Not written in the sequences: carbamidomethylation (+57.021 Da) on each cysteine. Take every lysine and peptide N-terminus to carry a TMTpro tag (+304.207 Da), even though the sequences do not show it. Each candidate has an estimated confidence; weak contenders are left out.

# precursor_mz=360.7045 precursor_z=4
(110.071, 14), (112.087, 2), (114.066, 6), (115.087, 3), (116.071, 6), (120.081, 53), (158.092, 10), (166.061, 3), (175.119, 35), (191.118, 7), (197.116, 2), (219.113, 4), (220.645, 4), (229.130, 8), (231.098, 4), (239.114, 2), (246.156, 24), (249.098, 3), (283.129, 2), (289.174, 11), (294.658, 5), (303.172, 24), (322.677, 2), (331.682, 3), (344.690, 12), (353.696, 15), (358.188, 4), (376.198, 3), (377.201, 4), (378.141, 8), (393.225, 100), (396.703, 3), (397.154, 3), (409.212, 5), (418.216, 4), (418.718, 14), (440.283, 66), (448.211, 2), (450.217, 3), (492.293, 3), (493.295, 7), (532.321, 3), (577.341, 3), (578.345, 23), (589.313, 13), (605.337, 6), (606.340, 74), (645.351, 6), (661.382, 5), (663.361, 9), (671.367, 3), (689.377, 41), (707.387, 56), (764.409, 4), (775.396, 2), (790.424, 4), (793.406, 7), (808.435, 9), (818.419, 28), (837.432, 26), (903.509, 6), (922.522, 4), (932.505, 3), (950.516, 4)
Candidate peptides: {"YHTEIVFAR": "99%"}
Modifications: only the fixed ones
Molecular formula: C61[13C]7H103N15[15N]2O17
Calculated monoisotopic mass: 1438.7893 Da
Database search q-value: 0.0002
From protein: Sodium/potassium-transporting ATPase subunit alpha-1 (Atp1a1, P06685)
Location: 684-692
Observed mass: 1438.789 Da
Peak assignments: 175.119 = y1, 246.156 = y2, 393.225 = y3, 197.116 = y3++, 492.293 = y4, 605.337 = b2, 303.172 = b2++, 353.696 = b3++, 418.216 = b4++, 158.092 = y1-NH3, 229.130 = y2-NH3, 376.198 = y3-NH3, 344.690 = b3-H2O++, 409.212 = b4-H2O++, 440.283 = a1, 577.341 = a2, 191.118 = internal FA-CO, 219.113 = internal FA, 231.098 = internal TE, 239.114 = internal HT, 110.071 = imm H, 112.087 = imm R-NH3, 120.081 = imm F

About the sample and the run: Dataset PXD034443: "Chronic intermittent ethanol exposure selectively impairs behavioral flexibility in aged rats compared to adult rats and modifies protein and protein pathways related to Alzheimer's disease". Sample organism: Rattus norvegicus. Experimental condition: material: hippocampus; time: young adult (8 weeks old at start); tmt mix: ethanol gavage and water gavage rats; fraction: 6. Digestion enzyme: trypsin. The peptides were measured on Q Exactive HF.